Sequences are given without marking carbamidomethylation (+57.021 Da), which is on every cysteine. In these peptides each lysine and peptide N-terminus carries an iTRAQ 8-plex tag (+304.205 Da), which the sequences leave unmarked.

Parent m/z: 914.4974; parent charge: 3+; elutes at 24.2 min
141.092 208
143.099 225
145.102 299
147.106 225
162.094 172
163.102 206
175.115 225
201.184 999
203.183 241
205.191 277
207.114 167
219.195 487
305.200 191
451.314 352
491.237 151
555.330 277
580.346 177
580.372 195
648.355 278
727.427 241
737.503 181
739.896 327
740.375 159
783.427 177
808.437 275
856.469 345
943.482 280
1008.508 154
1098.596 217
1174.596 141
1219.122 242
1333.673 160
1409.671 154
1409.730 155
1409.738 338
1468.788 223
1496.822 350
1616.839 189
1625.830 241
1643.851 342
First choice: KNEEEGGGSFLEEFEK
Estimated probability: 0.99
Modifications: only the fixed ones
Calculated mass: 2740.4324 Da
Matched intensity: 37%
Bond coverage: 9 of 15
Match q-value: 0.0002
Peak identities: [(451.314, "y(1)"), (555.330, "b(4)^2+"), (580.372, "y(2)"), (648.355, "b(6)^2+"), (727.427, "y(3)"), (737.503, "b(1)"), (739.896, "b(9)-H2O^2+"), (740.375, "b(9)-NH3^2+"), (856.469, "y(4)"), (943.482, "b(12)^2+"), (1098.596, "y(6)"), (1409.738, "b(8)"), (1625.830, "b(10)-H2O"), (1643.851, "b(10)")]

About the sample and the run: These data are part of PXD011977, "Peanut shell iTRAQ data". Material from Arachis hypogaea was analysed. enzyme=trypsin. Instrument: TripleTOF 5600.